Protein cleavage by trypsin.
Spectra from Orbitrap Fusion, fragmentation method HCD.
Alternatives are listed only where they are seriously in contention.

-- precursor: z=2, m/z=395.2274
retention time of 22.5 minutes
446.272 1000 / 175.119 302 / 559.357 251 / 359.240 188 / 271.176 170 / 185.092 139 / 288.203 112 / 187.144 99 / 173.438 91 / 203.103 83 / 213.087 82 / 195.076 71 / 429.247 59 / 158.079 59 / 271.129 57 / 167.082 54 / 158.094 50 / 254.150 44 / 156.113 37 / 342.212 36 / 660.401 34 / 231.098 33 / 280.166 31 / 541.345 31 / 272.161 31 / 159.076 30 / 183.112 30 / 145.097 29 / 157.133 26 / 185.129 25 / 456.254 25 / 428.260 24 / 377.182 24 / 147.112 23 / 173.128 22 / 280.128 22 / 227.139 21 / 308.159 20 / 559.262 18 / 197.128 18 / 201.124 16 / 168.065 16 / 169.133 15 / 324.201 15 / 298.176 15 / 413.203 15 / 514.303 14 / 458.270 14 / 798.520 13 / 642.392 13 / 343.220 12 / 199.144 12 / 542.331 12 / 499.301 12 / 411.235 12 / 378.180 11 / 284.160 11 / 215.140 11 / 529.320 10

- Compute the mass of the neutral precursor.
  788.440 Da, from (m/z − 1.00728) × 2.

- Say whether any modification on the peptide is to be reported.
  Modifications to report: none.

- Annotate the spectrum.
  y(1)+ at 175.119, y(2)+ at 288.203, y(3)+ at 359.240, y(4)+ at 446.272, y(5)+ at 559.357, y(6)+ at 660.401, b(2)+ at 231.098, y(1)-NH3+ at 158.094, y(2)-NH3+ at 271.176, y(3)-NH3+ at 342.212, y(4)-H2O+ at 428.260, y(4)-NH3+ at 429.247, y(5)-H2O+ at 541.345, y(5)-NH3+ at 542.331, y(6)-H2O+ at 642.392, b(2)-H2O+ at 213.087, b(4)-H2O+ at 413.203, a(2)+ at 203.103, internal AL-CO at 157.133, internal SA at 159.076, internal IS-CO at 173.128, internal IS-H2O at 183.112, internal AL at 185.129, internal TI-CO at 187.144, internal TI-H2O at 197.128, internal IS at 201.124, internal TI at 215.140, internal ISA-H2O at 254.150, internal ISA at 272.161

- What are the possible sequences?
  ETISALR, probability 99%

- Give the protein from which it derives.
  Elongation factor 4 (lepA, Q182F4), residues 545 to 551.

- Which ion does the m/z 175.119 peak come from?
  The annotation at m/z 175.119 is y(1)+, which stands for the last residue (R), charge 1+.

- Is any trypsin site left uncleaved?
  Zero missed sites.

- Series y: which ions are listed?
  y1, y2, y3, y4, y5 and y6.